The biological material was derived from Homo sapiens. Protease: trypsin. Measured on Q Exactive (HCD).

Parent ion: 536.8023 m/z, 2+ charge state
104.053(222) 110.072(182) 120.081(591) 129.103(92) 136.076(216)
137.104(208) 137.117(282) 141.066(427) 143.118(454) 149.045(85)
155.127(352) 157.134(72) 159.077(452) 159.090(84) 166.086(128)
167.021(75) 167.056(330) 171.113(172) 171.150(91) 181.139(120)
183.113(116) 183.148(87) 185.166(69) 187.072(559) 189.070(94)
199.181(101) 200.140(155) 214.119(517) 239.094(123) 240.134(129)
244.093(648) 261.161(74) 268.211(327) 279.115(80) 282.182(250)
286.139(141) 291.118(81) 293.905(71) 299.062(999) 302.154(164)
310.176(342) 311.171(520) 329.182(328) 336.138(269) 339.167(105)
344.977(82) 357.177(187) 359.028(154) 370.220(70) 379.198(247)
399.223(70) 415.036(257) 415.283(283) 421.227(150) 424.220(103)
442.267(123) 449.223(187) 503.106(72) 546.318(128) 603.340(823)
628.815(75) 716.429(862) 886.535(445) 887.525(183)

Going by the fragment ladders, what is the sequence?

The precursor, m/z 536.8023 with charge state 2+, has neutral mass 1071.590 Da.

The y-ion series, read from the C-terminus, with a start of 19.018 (water plus a proton):
y1 155.127: +136.109 = K(+8.01)
y2 268.211: +113.084 = L/I
y3 415.283: +147.072 = F
y4 546.318: +131.035 = M
y5 603.340: +57.022 = G
y6 716.429: +113.089 = L/I
y8 886.535: +170.106 = a gap that fits A + V, or G + L/I (order open)
Taking the last y ion from MH+ leaves 186.06 = a gap that fits W, or A + D, or E + G (order open)

b ions: N-terminus first, starting mass one proton (1.007):
b? 187.072: +186.065 = a gap that fits W, or A + D, or E + G (order open)
b? 244.093: +57.021 = G
b? 357.177: +113.084 = L/I

Reading, N- to C-terminus: (186.065 Da)GLLGMFLK[Label:13C(6)15N(2)] (unresolved stretches are given as masses). Each L may be isoleucine.

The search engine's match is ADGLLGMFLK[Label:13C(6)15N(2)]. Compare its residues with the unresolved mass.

186.065 Da is AD, whose residues add up to 186.064.
Its calculated mass is 1071.588 Da, and the precursor gives 1071.590.

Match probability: 99%
Peak identities: y6 716.429 | y5 603.340 | b3 244.093 | imm(F) 120.081 | b2 187.072 | a2 159.077 | y8 886.535 | y1 155.127 | a4 329.182 | y2 268.211 | y3 415.283 | y1-H2O 137.117 | GMF internal 336.138 | imm(M) 104.053 | LGMF internal 449.223 | b4 357.177 | LGM internal 302.154 | DGL internal 286.139 | y4 546.318 | b4-H2O 339.167 | DGLL internal 399.223